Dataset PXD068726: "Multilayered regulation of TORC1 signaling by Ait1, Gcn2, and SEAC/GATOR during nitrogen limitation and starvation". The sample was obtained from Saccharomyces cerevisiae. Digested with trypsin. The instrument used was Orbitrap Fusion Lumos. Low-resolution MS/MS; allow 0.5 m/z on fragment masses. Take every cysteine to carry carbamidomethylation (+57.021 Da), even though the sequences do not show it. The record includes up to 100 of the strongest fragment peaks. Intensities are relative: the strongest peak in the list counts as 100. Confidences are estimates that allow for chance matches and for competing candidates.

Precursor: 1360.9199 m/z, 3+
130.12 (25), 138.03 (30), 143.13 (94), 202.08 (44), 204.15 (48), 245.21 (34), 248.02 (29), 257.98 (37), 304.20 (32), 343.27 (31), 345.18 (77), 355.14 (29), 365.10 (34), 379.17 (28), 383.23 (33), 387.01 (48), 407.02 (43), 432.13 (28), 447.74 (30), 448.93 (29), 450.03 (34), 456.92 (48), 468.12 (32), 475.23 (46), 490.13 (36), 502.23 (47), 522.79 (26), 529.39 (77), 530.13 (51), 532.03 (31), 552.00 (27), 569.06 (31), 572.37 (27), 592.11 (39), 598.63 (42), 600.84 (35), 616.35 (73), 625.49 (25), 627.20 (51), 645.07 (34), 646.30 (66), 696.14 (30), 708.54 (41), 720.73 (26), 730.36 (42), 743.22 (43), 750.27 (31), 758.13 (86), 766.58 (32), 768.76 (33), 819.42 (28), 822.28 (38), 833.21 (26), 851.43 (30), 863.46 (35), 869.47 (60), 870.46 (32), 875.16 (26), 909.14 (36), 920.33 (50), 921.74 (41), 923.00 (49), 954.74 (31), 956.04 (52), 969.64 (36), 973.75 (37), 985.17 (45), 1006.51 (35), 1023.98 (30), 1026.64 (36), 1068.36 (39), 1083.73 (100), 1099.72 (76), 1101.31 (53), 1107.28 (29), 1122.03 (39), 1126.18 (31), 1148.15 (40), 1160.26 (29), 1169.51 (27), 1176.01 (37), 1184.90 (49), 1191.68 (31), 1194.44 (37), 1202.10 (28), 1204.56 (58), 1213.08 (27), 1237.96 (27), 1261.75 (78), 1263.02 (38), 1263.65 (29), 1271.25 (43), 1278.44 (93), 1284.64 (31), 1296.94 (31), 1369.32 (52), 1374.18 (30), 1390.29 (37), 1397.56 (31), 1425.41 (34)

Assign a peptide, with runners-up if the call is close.
1) GIDEDDLNLNFT[+79.9663]DDEEGHDNVNNHSQGHGPVSPSPTK [high]

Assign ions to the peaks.
  130.12 y1-NH3+
  143.13 a2+
  248.02 y2+
  257.98 a3+
  345.18 y3+
  432.13 y4+
  529.39 y5+
  530.13 b5+
  616.35 y6+
  645.07 b6+
  851.43 y9-H2O+
  869.47 y9+
  870.46 y9+ M+1
  1006.51 y10+
  1083.73 y21++
  1148.15 y22++
  1191.68 y12+
  1278.44 y13+
  1284.64 b23-H3PO4++

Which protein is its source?
Membrane protein PTM1 (PTM1, P32857), residues 487 to 523.

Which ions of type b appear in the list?
b5 and b6.

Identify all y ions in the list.
y2, y3, y4, y5, y6, y9, y10, y12, y13, y21 and y22.

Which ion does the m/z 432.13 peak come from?
m/z 432.13, ion y4+, the last 4 residues (SPTK), charge 1+.